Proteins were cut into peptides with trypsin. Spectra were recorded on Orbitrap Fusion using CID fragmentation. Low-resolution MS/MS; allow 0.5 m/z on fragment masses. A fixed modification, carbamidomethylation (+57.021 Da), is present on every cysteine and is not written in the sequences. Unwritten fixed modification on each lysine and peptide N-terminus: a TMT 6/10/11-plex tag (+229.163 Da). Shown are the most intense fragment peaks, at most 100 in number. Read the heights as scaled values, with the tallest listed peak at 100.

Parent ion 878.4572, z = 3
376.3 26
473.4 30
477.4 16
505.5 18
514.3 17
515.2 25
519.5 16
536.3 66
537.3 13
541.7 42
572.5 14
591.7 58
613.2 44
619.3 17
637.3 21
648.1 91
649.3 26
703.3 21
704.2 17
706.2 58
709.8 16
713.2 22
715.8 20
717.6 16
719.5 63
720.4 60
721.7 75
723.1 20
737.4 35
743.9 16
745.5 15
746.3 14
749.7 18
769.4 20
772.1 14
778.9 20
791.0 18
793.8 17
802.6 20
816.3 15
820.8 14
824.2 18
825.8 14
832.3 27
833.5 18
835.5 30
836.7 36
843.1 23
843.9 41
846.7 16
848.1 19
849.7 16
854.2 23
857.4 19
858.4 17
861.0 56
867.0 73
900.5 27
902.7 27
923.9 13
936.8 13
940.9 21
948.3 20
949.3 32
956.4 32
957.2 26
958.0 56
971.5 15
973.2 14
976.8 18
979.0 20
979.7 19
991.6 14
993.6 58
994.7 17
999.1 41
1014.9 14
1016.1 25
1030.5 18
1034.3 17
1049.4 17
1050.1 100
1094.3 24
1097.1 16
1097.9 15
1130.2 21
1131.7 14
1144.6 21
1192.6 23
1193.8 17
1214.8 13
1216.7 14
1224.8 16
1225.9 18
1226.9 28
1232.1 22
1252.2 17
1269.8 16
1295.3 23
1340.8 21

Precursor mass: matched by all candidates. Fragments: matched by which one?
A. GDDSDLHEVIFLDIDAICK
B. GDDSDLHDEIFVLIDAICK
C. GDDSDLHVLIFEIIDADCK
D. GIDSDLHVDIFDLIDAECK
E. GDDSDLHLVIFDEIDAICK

Option E. b and y ion matches: 12 for A, 13 for B, 12 for C, 15 for D and 18 for E.

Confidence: almost certain
Interpreted peaks:
376.3 y1
536.3 y2
537.3 y2+i
541.7 b8²⁺
591.7 b9²⁺
648.1 b10²⁺
719.5 b5
721.7 b11²⁺
778.9 b12²⁺
832.3 b6
833.5 b6+i
835.5 y5
843.9 b13²⁺
1192.6 y8